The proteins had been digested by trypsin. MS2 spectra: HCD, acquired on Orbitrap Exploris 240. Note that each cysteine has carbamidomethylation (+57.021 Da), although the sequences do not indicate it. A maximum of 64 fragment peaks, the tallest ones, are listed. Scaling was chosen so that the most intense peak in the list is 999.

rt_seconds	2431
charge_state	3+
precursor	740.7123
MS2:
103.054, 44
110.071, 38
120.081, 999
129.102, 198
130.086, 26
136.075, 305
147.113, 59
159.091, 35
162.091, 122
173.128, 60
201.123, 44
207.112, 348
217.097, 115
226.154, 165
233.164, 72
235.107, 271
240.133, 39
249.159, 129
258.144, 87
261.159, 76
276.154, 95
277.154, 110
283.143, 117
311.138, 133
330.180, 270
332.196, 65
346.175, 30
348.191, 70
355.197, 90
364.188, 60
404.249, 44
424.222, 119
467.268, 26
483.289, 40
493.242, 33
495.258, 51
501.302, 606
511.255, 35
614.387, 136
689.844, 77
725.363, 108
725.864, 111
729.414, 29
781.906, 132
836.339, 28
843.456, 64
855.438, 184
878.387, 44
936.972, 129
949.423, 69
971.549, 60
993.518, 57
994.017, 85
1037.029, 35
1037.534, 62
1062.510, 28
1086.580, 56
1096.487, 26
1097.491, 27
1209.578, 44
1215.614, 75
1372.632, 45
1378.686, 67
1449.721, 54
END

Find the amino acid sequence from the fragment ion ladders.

Neutral mass 2219.115 Da (precursor m/z 740.7123, 3+).

Start at 19.018 (water plus a proton) and follow the y series from the C-terminus:
y1 147.113: +128.095 = K
y2 276.154: +129.041 = E
y3 404.249: +128.095 = K
y4 501.302: +97.053 = P
y5 614.387: +113.085 = L/I
y6 729.414: +115.027 = D
y7 843.456: +114.042 = N
y8 971.549: +128.093 = K
y9 1086.580: +115.031 = D
y10 1215.614: +129.034 = E
y11 1378.686: +163.072 = Y
y12 1449.721: +71.035 = A
How far from the last y ion to MH+? 770.40 = a gap, not read here

b ions in order from the N-terminus, measured from a proton (1.007):
b2 235.107: +234.100 = maybe A + Y, or F + S, or H + P; order not shown
b3 348.191: +113.084 = L/I
b4 511.255: +163.064 = Y

Joining the ladders at b 511.255 and y 1449.721: 260.15 = maybe F + L/I; order not shown

So far the sequence reads (234.100 Da)LY(260.15 Da)AYEDKNDLPKEK, with masses in place of the unread parts. Leu and Ile weigh the same, so both are written L.

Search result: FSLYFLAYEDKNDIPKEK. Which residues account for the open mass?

FS accounts for the 234.100 gap (calc. 234.100).
FL accounts for the 260.15 gap (calc. 260.152).
Total: 2219.115 Da calculated, 2219.115 Da from the precursor.

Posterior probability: 0.99
Ion assignments:
  147.113 y1
  276.154 y2
  404.249 y3
  501.302 y4
  614.387 y5
  729.414 y6
  843.456 y7
  971.549 y8
  1086.580 y9
  1215.614 y10
  1378.686 y11
  689.844 y11²⁺
  1449.721 y12
  725.363 y12²⁺
  781.906 y13²⁺
  855.438 y14²⁺
  936.972 y15²⁺
  993.518 y16²⁺
  1037.029 y17²⁺
  235.107 b2
  348.191 b3
  511.255 b4
  129.102 y1-H2O
  130.086 y1-NH3
  258.144 y2-H2O
  483.289 y4-H2O
  217.097 b2-H2O
  330.180 b3-H2O
  493.242 b4-H2O
  207.112 a2
  173.128 internal-SL-CO
  201.123 internal-SL
  226.154 internal-PK
  233.164 internal-FL-CO
  249.159 internal-LY-CO
  261.159 internal-FL
  277.154 internal-LY
  283.143 internal-YF-CO
  311.138 internal-YF
  332.196 internal-FLA
  346.175 internal-SLY-H2O
  355.197 internal-PKE
  364.188 internal-SLY
  424.222 internal-LYF
  495.258 internal-YFLA
  120.081 imm F
  136.075 imm Y
  725.864 y12²⁺ 13C
  994.017 y16²⁺ 13C
  1037.534 y17²⁺ 13C